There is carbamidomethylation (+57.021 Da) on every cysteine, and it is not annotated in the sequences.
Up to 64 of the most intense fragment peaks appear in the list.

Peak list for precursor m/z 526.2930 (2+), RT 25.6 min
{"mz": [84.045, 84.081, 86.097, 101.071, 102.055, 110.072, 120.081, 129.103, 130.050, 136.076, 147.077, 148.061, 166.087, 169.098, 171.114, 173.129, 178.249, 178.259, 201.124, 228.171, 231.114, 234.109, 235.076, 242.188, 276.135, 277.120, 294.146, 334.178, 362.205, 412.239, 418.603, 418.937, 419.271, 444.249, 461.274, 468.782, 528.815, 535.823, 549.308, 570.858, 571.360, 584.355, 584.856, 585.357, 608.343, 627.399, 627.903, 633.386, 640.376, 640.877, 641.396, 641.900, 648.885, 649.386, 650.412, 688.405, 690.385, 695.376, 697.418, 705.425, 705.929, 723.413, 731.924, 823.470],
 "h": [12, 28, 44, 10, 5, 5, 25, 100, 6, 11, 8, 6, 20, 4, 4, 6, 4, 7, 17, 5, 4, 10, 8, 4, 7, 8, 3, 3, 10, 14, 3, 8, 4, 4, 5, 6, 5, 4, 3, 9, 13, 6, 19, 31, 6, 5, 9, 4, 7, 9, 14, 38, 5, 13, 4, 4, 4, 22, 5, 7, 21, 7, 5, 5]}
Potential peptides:
1. DLKSFVKSQ | high
PTMs: none
Theoretical neutral mass: 1050.5710 Da
Error: +0.5 ppm
Explained intensity: 34%
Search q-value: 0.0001
Protein match: Complement component 1 Q subcomponent-binding protein, mitochondrial (C1QBP, Q07021)
Position in protein: 274-282
Protein's organism: Homo sapiens
Neutral mass: 1050.571 Da
Residues the ladder does not order: none
Fragment ions:
mz,ion
84.05,imm(Q-NH3)
84.08,imm(K-NH3)
86.10,imm(L/I)
101.07,imm(Q)
120.08,imm(F)
130.05,y1-NH3+
147.08,y1+
201.12,a2+
234.11,y2+
334.18,internal SFV
362.21,y3+
412.24,y7++
444.25,b4+
461.27,y4+
468.78,y8++
608.34,y5+
690.39,b6+
695.38,y6+
823.47,y7+

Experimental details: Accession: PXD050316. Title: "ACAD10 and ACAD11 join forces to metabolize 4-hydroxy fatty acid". Biological source: Homo sapiens. Recorded for this sample: material: cell lysate affinity pull-down; extract: anti-HA pull-down. The proteins were cleaved with Glu-C. Tandem mass spectra were obtained on Orbitrap Fusion Lumos by means of HCD fragmentation.